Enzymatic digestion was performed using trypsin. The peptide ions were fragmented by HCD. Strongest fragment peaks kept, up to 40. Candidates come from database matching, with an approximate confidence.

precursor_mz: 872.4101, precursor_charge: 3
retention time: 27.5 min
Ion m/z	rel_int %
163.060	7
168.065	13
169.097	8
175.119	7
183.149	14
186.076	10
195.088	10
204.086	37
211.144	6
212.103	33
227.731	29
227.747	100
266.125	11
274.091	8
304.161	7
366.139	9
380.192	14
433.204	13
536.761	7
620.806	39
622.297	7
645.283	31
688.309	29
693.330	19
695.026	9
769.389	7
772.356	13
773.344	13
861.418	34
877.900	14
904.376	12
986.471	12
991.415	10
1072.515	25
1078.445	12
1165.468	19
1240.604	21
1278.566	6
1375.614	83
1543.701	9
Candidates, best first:
1) GHAPSTAAPAPNPAPLSSSMQPDEER: almost certain, 99%
Elemental formula: C109H171N33O40S
Theoretical neutral mass: 2614.2082 Da
Precursor mass error: +0.1 ppm
Bond coverage: 17 of 25
Explained peaks:
1375.614 y12
620.806 b14(2+)
861.418 b10
212.103 internal PN
645.283 y5
688.309 y12(2+)
1072.515 b12
1240.604 b14
1165.468 y10
693.330 b8
183.149 internal PL-CO
380.192 internal PAPN
877.900 y16(2+)
772.356 y14(2+)
433.204 y3
773.344 y6
1078.445 y9
904.376 y7
266.125 b3
991.415 y8
195.088 b2
1543.701 y14
169.097 internal AP
769.389 b17(2+)
175.119 y1
622.297 b7
304.161 y2
536.761 b12(2+)
211.144 internal PL
1278.566 y11